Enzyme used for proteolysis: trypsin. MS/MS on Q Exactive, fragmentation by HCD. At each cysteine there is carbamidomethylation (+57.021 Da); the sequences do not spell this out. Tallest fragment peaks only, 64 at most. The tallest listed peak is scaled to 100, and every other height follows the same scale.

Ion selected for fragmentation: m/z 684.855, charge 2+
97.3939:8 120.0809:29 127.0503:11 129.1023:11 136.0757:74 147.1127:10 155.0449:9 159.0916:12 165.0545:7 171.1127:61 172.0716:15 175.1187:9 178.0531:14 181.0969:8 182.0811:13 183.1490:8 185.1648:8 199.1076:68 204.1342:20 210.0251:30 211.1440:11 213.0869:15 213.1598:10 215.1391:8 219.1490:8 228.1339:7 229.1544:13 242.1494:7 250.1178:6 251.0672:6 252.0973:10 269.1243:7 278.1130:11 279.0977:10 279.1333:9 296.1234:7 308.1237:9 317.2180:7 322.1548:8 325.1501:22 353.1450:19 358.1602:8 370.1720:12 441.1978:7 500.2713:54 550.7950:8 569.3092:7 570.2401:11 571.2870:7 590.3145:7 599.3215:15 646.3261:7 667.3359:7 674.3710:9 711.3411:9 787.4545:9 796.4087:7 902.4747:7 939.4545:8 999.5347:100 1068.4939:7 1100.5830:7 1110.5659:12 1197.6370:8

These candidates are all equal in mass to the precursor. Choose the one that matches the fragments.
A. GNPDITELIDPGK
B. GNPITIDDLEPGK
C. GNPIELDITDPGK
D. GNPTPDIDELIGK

Choice D (GNPTPDIDELIGK). b and y ions that find a matching peak: 8 for A, 8 for B, 8 for C and 15 for D.

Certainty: almost certain
Peak identities:
- y1-H2O, 129.1023
- y1, 147.1127
- b2-NH3, 155.0449
- b2, 172.0716
- y2, 204.1342
- b3-NH3, 252.0973
- b3, 269.1243
- y3, 317.2180
- b4-NH3, 353.1450
- internal IDE, 358.1602
- b4, 370.1720
- internal PDID, 441.1978
- y9^2, 500.2713
- y10^2, 550.7950
- internal PDIDE, 570.2401
- y11-H2O^2, 590.3145
- y11^2, 599.3215
- y6, 674.3710
- y7, 787.4545
- y8, 902.4747
- y9, 999.5347
- y10, 1100.5830
- y11, 1197.6370